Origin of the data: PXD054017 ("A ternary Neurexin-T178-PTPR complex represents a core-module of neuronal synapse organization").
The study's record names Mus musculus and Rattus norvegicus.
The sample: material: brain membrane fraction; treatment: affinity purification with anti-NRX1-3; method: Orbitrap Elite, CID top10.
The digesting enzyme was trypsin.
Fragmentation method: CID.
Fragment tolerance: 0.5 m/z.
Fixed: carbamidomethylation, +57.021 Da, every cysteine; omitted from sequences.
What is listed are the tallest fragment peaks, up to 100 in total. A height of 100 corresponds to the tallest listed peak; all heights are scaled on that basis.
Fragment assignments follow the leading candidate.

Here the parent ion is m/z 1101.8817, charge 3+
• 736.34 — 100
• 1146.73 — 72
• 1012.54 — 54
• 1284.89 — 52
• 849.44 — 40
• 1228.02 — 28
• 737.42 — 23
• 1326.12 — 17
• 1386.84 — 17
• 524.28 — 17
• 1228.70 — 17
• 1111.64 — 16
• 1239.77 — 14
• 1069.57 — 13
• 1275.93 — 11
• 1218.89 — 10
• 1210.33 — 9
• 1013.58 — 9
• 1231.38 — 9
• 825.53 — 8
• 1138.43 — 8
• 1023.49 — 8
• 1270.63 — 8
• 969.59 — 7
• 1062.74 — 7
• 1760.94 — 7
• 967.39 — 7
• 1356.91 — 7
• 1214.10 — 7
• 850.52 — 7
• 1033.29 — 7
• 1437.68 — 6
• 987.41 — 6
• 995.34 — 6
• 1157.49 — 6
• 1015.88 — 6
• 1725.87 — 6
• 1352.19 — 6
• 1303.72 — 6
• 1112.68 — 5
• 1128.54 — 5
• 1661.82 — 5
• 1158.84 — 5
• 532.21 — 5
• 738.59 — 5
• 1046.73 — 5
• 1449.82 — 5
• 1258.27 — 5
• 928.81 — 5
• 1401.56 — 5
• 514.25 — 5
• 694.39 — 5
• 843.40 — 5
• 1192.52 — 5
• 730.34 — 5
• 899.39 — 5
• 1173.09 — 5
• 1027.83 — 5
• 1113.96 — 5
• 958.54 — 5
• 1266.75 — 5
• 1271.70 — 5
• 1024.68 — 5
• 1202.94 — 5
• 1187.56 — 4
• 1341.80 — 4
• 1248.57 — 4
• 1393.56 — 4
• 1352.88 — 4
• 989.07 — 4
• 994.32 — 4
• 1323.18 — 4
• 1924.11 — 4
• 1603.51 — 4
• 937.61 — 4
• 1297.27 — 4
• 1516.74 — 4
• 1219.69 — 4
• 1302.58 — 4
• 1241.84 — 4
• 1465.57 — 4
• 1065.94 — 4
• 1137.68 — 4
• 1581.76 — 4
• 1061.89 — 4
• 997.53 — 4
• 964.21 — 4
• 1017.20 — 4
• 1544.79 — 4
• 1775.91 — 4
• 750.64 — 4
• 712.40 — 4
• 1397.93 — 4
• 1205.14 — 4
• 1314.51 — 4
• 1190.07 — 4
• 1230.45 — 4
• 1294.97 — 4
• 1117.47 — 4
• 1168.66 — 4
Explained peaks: 524.28 [y(4)] | 736.34 [y(6) +PD] | 849.44 [y(7) +I] | 1012.54 [y(8) +Y] | 1111.64 [y(9) +V] | 1239.77 [y(10) +Q] | 1352.88 [y(11) +L] | 1760.94 [y(15)] | 937.61 [y(16)^2 +L] | 1231.38 [y(22)^2] | 1386.84 [y(25)^2 +PTL] | 532.21 [b(5)] | 730.34 [b(7) +PT] | 843.40 [b(8) +L] | 987.41 [b(10) +GS] | 1302.58 [b(13) +SNN] | 1146.73 [b(22)^2] | 1228.02 [b(23)^2 +Y] | 1284.89 [b(24)^2 +I] | 514.25 [b(5)-18] | 712.40 [b(7)-18] | 825.53 [b(8)-18] | 1275.93 [b(24)-18^2] | 737.42 [y(6) isotope] | 1013.58 [y(8) isotope] | 1112.68 [y(9) isotope]
Rank 1: IDAMTPTLGSSNNQLSSSFLQVYIPDYSVR
ID confidence: 99%
Also possible: nothing close
Chemical formula: C145H227N37O49S | Monoisotopic mass: 3302.6129 Da | Mass error: +3.1 ppm | Share of listed intensity explained: 56% | Bond coverage: 14 of 29 | Order taken from the database: I1-T5, P6-T7, G9-S10, S11-N13, S16-F19, P25-D26, Y27-R30